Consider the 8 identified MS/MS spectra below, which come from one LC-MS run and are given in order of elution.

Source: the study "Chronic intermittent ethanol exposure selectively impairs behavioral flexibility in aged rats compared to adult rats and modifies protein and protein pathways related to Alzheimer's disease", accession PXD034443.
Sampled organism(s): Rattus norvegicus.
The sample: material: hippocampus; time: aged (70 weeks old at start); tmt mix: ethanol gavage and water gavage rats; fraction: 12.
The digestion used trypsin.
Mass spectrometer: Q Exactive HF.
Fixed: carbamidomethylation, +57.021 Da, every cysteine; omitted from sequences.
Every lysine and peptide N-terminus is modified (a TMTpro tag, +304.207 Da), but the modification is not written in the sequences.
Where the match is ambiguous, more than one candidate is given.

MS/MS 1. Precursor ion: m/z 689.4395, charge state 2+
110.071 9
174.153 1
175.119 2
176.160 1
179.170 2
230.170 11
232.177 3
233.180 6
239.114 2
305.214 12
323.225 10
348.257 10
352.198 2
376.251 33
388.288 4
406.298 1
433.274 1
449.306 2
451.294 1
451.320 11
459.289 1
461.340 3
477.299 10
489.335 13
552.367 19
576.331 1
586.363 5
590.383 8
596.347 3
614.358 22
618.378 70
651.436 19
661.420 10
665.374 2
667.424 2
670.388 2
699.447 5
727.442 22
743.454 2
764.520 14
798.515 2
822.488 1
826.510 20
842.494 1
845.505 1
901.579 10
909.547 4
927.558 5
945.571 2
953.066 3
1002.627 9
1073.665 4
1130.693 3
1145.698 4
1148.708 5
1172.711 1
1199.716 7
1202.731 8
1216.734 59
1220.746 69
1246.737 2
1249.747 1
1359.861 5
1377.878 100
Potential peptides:
1) ATHLVTK, very high, 99%
Formula: C50[13C]14H110N12[15N]4O16 | Calculated monoisotopic mass: 1376.8637 Da
Ion assignments:
110.071 9 imm H
174.153 1 none
175.119 2 none
176.160 1 none
179.170 2 none
230.170 11 none
232.177 3 none
233.180 6 none
239.114 2 none
305.214 12 intact tag
323.225 10 none
348.257 10 a1
352.198 2 internal-THL
376.251 33 b1
388.288 4 none
406.298 1 none
433.274 1 none
449.306 2 a2
451.294 1 y5(2+)
451.320 11 y1
459.289 1 b2-18
461.340 3 none
477.299 10 b2
489.335 13 none
552.367 19 y2
576.331 1 none
586.363 5 a3
590.383 8 none
596.347 3 b3-18
614.358 22 b3
618.378 70 none
651.436 19 y3
661.420 10 none
665.374 2 none
667.424 2 none
670.388 2 none
699.447 5 a4
727.442 22 b4
743.454 2 none
764.520 14 y4
798.515 2 a5
822.488 1 none
826.510 20 b5
842.494 1 none
845.505 1 none
901.579 10 y5
909.547 4 b6-18
927.558 5 b6
945.571 2 none
953.066 3 none
1002.627 9 y6
1073.665 4 none
1130.693 3 none
1145.698 4 none
1148.708 5 none
1172.711 1 none
1199.716 7 none
1202.731 8 none
1216.734 59 none
1220.746 69 none
1246.737 2 none
1249.747 1 none
1359.861 5 none
1377.878 100 prec

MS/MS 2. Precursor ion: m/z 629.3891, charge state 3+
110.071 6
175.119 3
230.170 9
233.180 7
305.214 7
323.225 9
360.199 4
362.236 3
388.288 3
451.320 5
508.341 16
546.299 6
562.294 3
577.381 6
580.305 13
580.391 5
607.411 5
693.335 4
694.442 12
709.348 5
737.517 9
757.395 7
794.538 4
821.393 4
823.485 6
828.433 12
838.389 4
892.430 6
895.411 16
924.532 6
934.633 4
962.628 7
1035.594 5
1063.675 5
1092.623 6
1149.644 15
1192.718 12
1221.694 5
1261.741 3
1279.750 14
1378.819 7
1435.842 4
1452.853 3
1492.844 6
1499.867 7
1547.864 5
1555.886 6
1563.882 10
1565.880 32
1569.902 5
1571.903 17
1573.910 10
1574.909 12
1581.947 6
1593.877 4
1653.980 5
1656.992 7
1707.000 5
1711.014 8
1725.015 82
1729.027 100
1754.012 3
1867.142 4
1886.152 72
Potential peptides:
1) KGPATESVGK, very high, 99%
Formula: C65[13C]21H147N15[15N]6O24 | Calculated monoisotopic mass: 1885.1454 Da
Ion assignments:
110.071 6 none
175.119 3 none
230.170 9 none
233.180 7 none
305.214 7 intact tag
323.225 9 none
360.199 4 none
362.236 3 none
388.288 3 none
451.320 5 y1
508.341 16 y2
546.299 6 none
562.294 3 none
577.381 6 none
580.305 13 none
580.391 5 none
607.411 5 y3
693.335 4 none
694.442 12 y4
709.348 5 none
737.517 9 b1
757.395 7 none
794.538 4 b2
821.393 4 none
823.485 6 y5
828.433 12 none
838.389 4 none
892.430 6 none
895.411 16 none
924.532 6 y6
934.633 4 a4
962.628 7 b4
1035.594 5 none
1063.675 5 b5
1092.623 6 y8
1149.644 15 y9
1192.718 12 b6
1221.694 5 none
1261.741 3 b7-18
1279.750 14 b7
1378.819 7 b8
1435.842 4 b9
1452.853 3 none
1492.844 6 none
1499.867 7 none
1547.864 5 none
1555.886 6 none
1563.882 10 none
1565.880 32 none
1569.902 5 none
1571.903 17 none
1573.910 10 none
1574.909 12 none
1581.947 6 none
1593.877 4 none
1653.980 5 none
1656.992 7 none
1707.000 5 none
1711.014 8 none
1725.015 82 none
1729.027 100 none
1754.012 3 none
1867.142 4 none
1886.152 72 prec

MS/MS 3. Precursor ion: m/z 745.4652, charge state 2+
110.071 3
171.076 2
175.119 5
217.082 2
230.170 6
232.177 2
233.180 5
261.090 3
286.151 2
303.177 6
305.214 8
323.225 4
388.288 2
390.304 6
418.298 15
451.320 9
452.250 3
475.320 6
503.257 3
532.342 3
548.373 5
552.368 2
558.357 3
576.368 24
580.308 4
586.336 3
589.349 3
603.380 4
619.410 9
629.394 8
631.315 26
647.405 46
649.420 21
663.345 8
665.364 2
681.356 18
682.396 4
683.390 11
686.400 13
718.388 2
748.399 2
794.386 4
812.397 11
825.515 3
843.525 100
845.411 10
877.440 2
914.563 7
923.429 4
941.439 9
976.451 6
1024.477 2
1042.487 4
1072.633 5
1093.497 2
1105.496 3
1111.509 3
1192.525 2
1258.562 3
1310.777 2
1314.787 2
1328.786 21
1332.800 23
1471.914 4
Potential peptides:
1) LGTAPPPTK, very high, 99%
Formula: C56[13C]14H118N12[15N]4O18 | Calculated monoisotopic mass: 1488.9161 Da
Ion assignments:
110.071 3 none
171.076 2 none
175.119 5 none
217.082 2 none
230.170 6 none
232.177 2 none
233.180 5 none
261.090 3 none
286.151 2 none
303.177 6 none
305.214 8 intact tag
323.225 4 none
388.288 2 none
390.304 6 a1
418.298 15 b1
451.320 9 y1
452.250 3 none
475.320 6 b2
503.257 3 none
532.342 3 none
548.373 5 a3
552.368 2 y2
558.357 3 b3-18
576.368 24 b3
580.308 4 none
586.336 3 none
589.349 3 none
603.380 4 none
619.410 9 a4
629.394 8 b4-18
631.315 26 none
647.405 46 b4
649.420 21 y3
663.345 8 none
665.364 2 none
681.356 18 none
682.396 4 none
683.390 11 none
686.400 13 none
718.388 2 none
748.399 2 none
794.386 4 none
812.397 11 none
825.515 3 y5-18
843.525 100 y5
845.411 10 none
877.440 2 none
914.563 7 y6
923.429 4 none
941.439 9 none
976.451 6 none
1024.477 2 none
1042.487 4 none
1072.633 5 y8
1093.497 2 none
1105.496 3 none
1111.509 3 none
1192.525 2 none
1258.562 3 none
1310.777 2 none
1314.787 2 none
1328.786 21 none
1332.800 23 none
1471.914 4 none

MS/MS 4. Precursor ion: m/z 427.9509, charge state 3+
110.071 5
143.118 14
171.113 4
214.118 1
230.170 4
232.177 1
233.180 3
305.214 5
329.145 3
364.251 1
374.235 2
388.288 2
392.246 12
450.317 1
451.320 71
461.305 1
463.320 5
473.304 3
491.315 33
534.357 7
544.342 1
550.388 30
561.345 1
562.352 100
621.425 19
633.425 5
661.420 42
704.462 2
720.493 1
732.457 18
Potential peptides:
1) SVAVAVK, very high, 99%
Formula: C46[13C]14H106N10[15N]4O15 | Calculated monoisotopic mass: 1280.8313 Da
Ion assignments:
110.071 5 none
143.118 14 internal-VA-28
171.113 4 internal-VA
214.118 1 none
230.170 4 none
232.177 1 none
233.180 3 none
305.214 5 intact tag
329.145 3 none
364.251 1 a1
374.235 2 none
388.288 2 none
392.246 12 b1
450.317 1 none
451.320 71 y1
461.305 1 none
463.320 5 a2
473.304 3 b2-18
491.315 33 b2
534.357 7 a3
544.342 1 b3-18
550.388 30 y2
561.345 1 none
562.352 100 b3
621.425 19 y3
633.425 5 a4
661.420 42 b4
704.462 2 a5
720.493 1 y4
732.457 18 b5

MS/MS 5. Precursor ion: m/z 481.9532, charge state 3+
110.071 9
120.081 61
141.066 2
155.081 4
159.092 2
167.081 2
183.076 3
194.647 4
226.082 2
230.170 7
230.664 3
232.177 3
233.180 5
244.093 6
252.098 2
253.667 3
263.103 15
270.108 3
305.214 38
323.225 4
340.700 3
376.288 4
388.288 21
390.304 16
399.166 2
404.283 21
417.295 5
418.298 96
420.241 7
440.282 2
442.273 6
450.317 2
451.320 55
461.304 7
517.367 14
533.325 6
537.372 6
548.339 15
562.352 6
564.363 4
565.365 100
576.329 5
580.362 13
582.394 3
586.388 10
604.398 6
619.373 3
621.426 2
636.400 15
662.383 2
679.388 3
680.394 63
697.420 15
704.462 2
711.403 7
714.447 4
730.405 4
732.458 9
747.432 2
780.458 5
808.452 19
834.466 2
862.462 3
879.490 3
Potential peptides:
1) LFDQANK, very high, 99%
Formula: C53[13C]14H108N12[15N]4O18 | Calculated monoisotopic mass: 1442.8379 Da
Ion assignments:
110.071 9 none
120.081 61 imm F
141.066 2 none
155.081 4 none
159.092 2 none
167.081 2 none
183.076 3 none
194.647 4 none
226.082 2 none
230.170 7 none
230.664 3 none
232.177 3 none
233.180 5 none
244.093 6 internal-DQ
252.098 2 none
253.667 3 none
263.103 15 internal-FD
270.108 3 none
305.214 38 intact tag
323.225 4 none
340.700 3 none
376.288 4 none
388.288 21 none
390.304 16 a1
399.166 2 none
404.283 21 none
417.295 5 none
418.298 96 b1
420.241 7 none
440.282 2 none
442.273 6 none
450.317 2 none
451.320 55 y1
461.304 7 none
517.367 14 none
533.325 6 none
537.372 6 a2
548.339 15 y2-17
562.352 6 none
564.363 4 none
565.365 100 b2
576.329 5 none
580.362 13 none
582.394 3 none
586.388 10 none
604.398 6 none
619.373 3 y3-17
621.426 2 none
636.400 15 y3
662.383 2 b3-18
679.388 3 none
680.394 63 b3
697.420 15 none
704.462 2 none
711.403 7 none
714.447 4 none
730.405 4 none
732.458 9 none
747.432 2 y4-17
780.458 5 a4
808.452 19 b4
834.466 2 none
862.462 3 b5-17
879.490 3 b5

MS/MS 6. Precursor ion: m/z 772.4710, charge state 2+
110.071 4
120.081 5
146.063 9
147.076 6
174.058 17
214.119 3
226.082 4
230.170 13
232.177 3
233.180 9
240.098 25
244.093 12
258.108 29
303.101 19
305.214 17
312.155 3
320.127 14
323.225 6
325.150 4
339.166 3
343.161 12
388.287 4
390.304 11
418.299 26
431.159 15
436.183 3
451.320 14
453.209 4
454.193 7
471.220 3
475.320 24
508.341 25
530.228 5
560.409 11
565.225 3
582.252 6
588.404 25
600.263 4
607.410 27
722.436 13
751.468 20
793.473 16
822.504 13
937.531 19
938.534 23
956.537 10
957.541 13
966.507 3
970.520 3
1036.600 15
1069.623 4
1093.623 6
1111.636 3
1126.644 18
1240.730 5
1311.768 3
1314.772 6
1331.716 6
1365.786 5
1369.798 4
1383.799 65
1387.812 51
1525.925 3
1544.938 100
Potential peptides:
1) LGIYADVGK, very high, 99%
Formula: C59[13C]14H120N12[15N]4O19 | Calculated monoisotopic mass: 1542.9267 Da
Ion assignments:
110.071 4 none
120.081 5 none
146.063 9 none
147.076 6 none
174.058 17 none
214.119 3 none
226.082 4 none
230.170 13 none
232.177 3 none
233.180 9 none
240.098 25 none
244.093 12 none
258.108 29 none
303.101 19 none
305.214 17 intact tag
312.155 3 none
320.127 14 none
323.225 6 none
325.150 4 none
339.166 3 none
343.161 12 internal-ADVG
388.287 4 none
390.304 11 a1
418.299 26 b1
431.159 15 none
436.183 3 none
451.320 14 y1
453.209 4 none
454.193 7 none
471.220 3 none
475.320 24 b2
508.341 25 y2
530.228 5 none
560.409 11 a3
565.225 3 none
582.252 6 none
588.404 25 b3
600.263 4 none
607.410 27 y3
722.436 13 y4
751.468 20 b4
793.473 16 y5
822.504 13 b5
937.531 19 b6
938.534 23 y6-18
956.537 10 y6
957.541 13 none
966.507 3 none
970.520 3 none
1036.600 15 b7
1069.623 4 y7
1093.623 6 b8
1111.636 3 none
1126.644 18 y8
1240.730 5 none
1311.768 3 none
1314.772 6 none
1331.716 6 none
1365.786 5 none
1369.798 4 none
1383.799 65 none
1387.812 51 none
1525.925 3 none
1544.938 100 none

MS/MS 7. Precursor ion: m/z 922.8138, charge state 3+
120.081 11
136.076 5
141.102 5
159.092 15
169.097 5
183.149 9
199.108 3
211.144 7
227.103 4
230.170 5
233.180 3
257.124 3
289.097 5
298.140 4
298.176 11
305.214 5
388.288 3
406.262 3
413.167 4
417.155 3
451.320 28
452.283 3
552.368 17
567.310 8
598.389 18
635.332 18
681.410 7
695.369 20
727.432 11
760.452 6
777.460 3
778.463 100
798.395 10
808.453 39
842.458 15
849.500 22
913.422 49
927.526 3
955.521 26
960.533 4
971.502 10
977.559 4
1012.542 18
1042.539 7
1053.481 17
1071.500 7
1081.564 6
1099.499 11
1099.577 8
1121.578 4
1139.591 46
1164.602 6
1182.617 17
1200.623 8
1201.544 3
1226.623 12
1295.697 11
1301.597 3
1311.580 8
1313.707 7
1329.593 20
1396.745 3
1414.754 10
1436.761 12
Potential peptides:
1) FDQLFGSTITSCQQAPETK, very high, 99%
Formula: C109[13C]14H194N26[15N]4O39S | Calculated monoisotopic mass: 2765.4191 Da
Ion assignments:
120.081 11 imm F
136.076 5 none
141.102 5 internal-AP-28
159.092 15 none
169.097 5 internal-AP
183.149 9 none
199.108 3 internal-PE-28
211.144 7 none
227.103 4 internal-PE
230.170 5 none
233.180 3 none
257.124 3 internal-QQ
289.097 5 internal-CQ
298.140 4 internal-APE
298.176 11 none
305.214 5 intact tag
388.288 3 none
406.262 3 none
413.167 4 none
417.155 3 internal-CQQ
451.320 28 y1
452.283 3 b1
552.368 17 y2
567.310 8 b2
598.389 18 none
635.332 18 none
681.410 7 y3
695.369 20 b3
727.432 11 none
760.452 6 y4-18
777.460 3 none
778.463 100 y4
798.395 10 none
808.453 39 b4
842.458 15 none
849.500 22 y5
913.422 49 none
927.526 3 a5
955.521 26 b5
960.533 4 y6-17
971.502 10 none
977.559 4 y6
1012.542 18 b6
1042.539 7 none
1053.481 17 none
1071.500 7 none
1081.564 6 b7-18
1099.499 11 none
1099.577 8 b7
1121.578 4 none
1139.591 46 none
1164.602 6 none
1182.617 17 b8-18
1200.623 8 b8
1201.544 3 none
1226.623 12 none
1295.697 11 b9-18
1301.597 3 none
1311.580 8 none
1313.707 7 b9
1329.593 20 none
1396.745 3 b10-18
1414.754 10 b10
1436.761 12 none
Further peaks fit a co-eluting peptide: TNDYDWTEPLSPAEDEFK, charge 3, m/z 922.45; its peaks: 598.389 (y2), 635.332 (b3), 727.432 (y3), 798.395 (b4), 842.458 (y4), 913.422 (b5), 971.502 (y5), 1042.539 (y6), 1099.499 (b6), 1139.591 (y7), 1226.623 (y8), 1329.593 (b8), 1436.761 (y10)

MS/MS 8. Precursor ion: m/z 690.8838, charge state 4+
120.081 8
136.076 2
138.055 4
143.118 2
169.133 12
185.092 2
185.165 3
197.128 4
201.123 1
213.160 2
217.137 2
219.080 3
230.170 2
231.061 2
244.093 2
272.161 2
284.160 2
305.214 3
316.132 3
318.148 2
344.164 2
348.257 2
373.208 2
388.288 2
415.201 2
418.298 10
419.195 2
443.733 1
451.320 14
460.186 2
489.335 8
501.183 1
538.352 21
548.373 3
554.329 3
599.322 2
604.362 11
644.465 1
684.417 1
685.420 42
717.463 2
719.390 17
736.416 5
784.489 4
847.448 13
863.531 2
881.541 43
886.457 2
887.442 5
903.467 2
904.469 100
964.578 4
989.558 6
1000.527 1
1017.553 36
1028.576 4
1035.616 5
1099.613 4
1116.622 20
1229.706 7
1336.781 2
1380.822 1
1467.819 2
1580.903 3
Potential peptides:
1) LADDQGLVLMTTVAM(+15.99)PVFSK, very high, 98%
Formula: C111[13C]14H208N24[15N]4O36S2 | Calculated monoisotopic mass: 2759.5099 Da
Ion assignments:
120.081 8 imm F
136.076 2 none
138.055 4 none
143.118 2 none
169.133 12 internal-PV-28
185.092 2 none
185.165 3 internal-LV-28
197.128 4 internal-PV
201.123 1 internal-TV
213.160 2 internal-LV
217.137 2 none
219.080 3 internal-AM(+15.99)
230.170 2 none
231.061 2 internal-DD
244.093 2 internal-DQ
272.161 2 internal-TVA
284.160 2 none
305.214 3 intact tag
316.132 3 internal-AM(+15.99)P
318.148 2 internal-VAM(+15.99)
344.164 2 internal-M(+15.99)PV
348.257 2 none
373.208 2 internal-TTVA
388.288 2 none
415.201 2 internal-VAM(+15.99)P
418.298 10 b1
419.195 2 internal-TVAM(+15.99)
443.733 1 none
451.320 14 y1
460.186 2 none
489.335 8 b2
501.183 1 none
538.352 21 y2
548.373 3 none
554.329 3 none
599.322 2 none
604.362 11 b3
644.465 1 none
684.417 1 none
685.420 42 y3
717.463 2 none
719.390 17 b4
736.416 5 none
784.489 4 y4
847.448 13 b5
863.531 2 y5-18
881.541 43 y5
886.457 2 b6-18
887.442 5 b6-17
903.467 2 none
904.469 100 b6
964.578 4 y6-64
989.558 6 a7
1000.527 1 b7-17
1017.553 36 b7
1028.576 4 y6
1035.616 5 y7-64
1099.613 4 y7
1116.622 20 b8
1229.706 7 b9
1336.781 2 y10-64
1380.822 1 none
1467.819 2 y11-64
1580.903 3 y12-64